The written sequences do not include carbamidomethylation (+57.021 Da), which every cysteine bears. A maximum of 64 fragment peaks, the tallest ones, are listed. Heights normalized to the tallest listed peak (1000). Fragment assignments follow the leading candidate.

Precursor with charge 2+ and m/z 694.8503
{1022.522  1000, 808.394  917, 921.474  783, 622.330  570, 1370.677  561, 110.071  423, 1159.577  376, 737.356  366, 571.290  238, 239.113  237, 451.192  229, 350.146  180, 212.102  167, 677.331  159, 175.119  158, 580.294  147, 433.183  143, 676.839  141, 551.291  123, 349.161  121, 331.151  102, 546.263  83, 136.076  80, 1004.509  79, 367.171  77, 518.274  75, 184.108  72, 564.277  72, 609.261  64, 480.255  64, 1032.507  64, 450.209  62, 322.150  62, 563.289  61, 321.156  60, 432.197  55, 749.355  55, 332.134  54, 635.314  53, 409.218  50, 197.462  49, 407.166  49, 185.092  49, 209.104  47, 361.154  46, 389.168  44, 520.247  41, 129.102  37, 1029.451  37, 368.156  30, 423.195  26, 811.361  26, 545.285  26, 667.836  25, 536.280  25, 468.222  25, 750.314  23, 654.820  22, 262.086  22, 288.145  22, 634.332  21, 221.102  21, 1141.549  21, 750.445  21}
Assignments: 175.119 is y1 +R | 409.218 is y3 +AY | 480.255 is y4 +A | 551.291 is y5 +A | 622.330 is y6 +A | 737.356 is y7 +D | 808.394 is y8 +A | 921.474 is y9 +L | 1022.522 is y10 +T | 1159.577 is y11 +H | 580.294 is y11^2 | 367.171 is b3 +QTH | 468.222 is b4 +T | 321.156 is y2-NH3 | 1004.509 is y10-H2O | 571.290 is y11-H2O^2 | 212.102 is b2-H2O | 349.161 is b3-H2O | 350.146 is b3-NH3 | 450.209 is b4-H2O | 451.192 is b4-NH3 | 563.289 is b5-H2O | 564.277 is b5-NH3 | 634.332 is b6-H2O | 635.314 is b6-NH3 | 749.355 is b7-H2O | 221.102 is internal TH-H2O | 239.113 is internal TH | 110.071 is H immonium | 136.076 is Y immonium
Top candidate: QTHTLADAAAAYR, probability 99%
Chemical formula: C59H93N19O20; Calculated mass: 1387.6844 Da; Precursor mass error: +1.2 ppm; Share of listed intensity explained: 75%; Bonds covered: 10 of 12; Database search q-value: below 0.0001; Protein match: Glycosyl transferase CAP10 domain-containing protein (SMACR_03554, A0A8S9A2T6); Position in protein: 151-163; Taxon: Sordaria macrospora; Measured neutral mass: 1387.686 Da

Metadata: The sample analysed here came from Sordaria macrospora. Sample details: strain: R19027 (wild type); genotype: wild type; genome: PRJNA391581; material: mycelium; time: 7 days; medium: BMM liquid medium; method: trypsin digestion, pH 8. Protease: trypsin.